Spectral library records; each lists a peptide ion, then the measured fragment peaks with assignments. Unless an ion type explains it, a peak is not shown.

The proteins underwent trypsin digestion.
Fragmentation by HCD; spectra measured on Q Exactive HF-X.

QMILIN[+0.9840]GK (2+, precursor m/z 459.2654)
* 101.073 | 85 a1+
* 129.104 | 944 y1-H2O+
* 130.088 | 228 y1-NH3+
* 147.115 | 420 y1+
* 186.126 | 98 y2-H2O+
* 187.110 | 79 y2-NH3+
* 204.137 | 870 y2+
* 232.114 | 147 a2+
* 242.099 | 344 b2-H2O+
* 260.110 | 110 b2+
* 301.154 | 141 y3-H2O+
* 319.165 | 1000 y3+
* 355.183 | 195 b3-H2O+
* 356.166 | 227 b3-NH3+
* 414.243 | 108 y4-H2O+
* 432.250 | 541 y4+
* 450.260 | 441 p-H2O++
* 468.270 | 235 b4-H2O+
* 545.336 | 504 y5+
* 581.355 | 82 b5-H2O+
* 658.422 | 337 y6+
* 696.386 | 151 b6-H2O+
ID confidence: 0.99

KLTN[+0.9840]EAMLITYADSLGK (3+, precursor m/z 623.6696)
* 102.056 | 98 imm(E)
* 104.055 | 213 imm(M)
* 129.104 | 425 y1-H2O+
* 136.077 | 939 imm(Y)
* 147.114 | 155 y1+
* 187.146 | 123 internal LT-CO
* 197.130 | 122 internal LT-H2O
* 199.183 | 215 internal LI-CO
* 201.126 | 89 internal SL
* 204.137 | 261 y2+
* 215.142 | 290 internal LT
* 227.178 | 110 internal LI
* 237.127 | 280 internal TY-CO
* 265.120 | 88 internal TY
* 317.222 | 113 y3+
* 404.257 | 201 y4+
* 519.285 | 236 y5+
* 590.322 | 597 y6+
* 658.352 | 258 b6+
* 753.386 | 671 y7+
* 761.392 | 81 a7+
* 789.390 | 688 b7+
* 854.435 | 1000 y8+
* 874.482 | 250 a8+
* 902.474 | 825 b8+
* 967.523 | 227 y9+
* 1015.565 | 156 b9+
ID confidence: 0.95

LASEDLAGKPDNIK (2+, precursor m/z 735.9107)
* 129.104 | 192 y1-H2O+
* 130.088 | 149 y1-NH3+
* 147.115 | 386 y1+
* 157.135 | 365 a2+
* 185.131 | 494 b2+
* 186.126 | 53 internal GK
* 217.085 | 139 internal SE
* 229.121 | 77 internal DL
* 254.153 | 80 b3-H2O+
* 260.200 | 113 y2+
* 272.164 | 198 b3+
* 300.158 | 63 internal DLA
* 327.133 | 69 internal PDN
* 332.113 | 356 internal SED
* 374.244 | 223 y3+
* 383.197 | 124 b4-H2O+
* 401.209 | 65 b4+
* 403.151 | 147 internal ASED
* 440.220 | 84 internal PDNI
* 445.198 | 97 internal SEDL
* 478.286 | 88 y9++
* 488.241 | 82 a5+
* 498.225 | 260 b5-H2O+
* 516.236 | 425 b5+
* 535.802 | 129 y10++
* 568.320 | 56 y5-H2O+
* 586.326 | 1000 y5+
* 600.325 | 124 y11++
* 611.312 | 111 b6-H2O+
* 629.321 | 133 b6+
* 634.836 | 73 y12-H2O++
* 643.841 | 750 y12++
* 670.356 | 54 y13-H2O++
* 679.360 | 398 y13++
* 682.349 | 68 b7-H2O+
* 700.361 | 97 b7+
* 714.423 | 128 y6+
* 726.895 | 188 p-H2O++
* 771.445 | 799 y7+
* 842.483 | 764 y8+
* 885.477 | 81 b9+
* 955.568 | 297 y9+
* 1070.596 | 285 y10+
* 1097.563 | 78 b11+
* 1199.641 | 98 y11+
* 1211.608 | 73 b12+
* 1286.672 | 224 y12+
* 1324.692 | 65 b13+
ID confidence: 0.90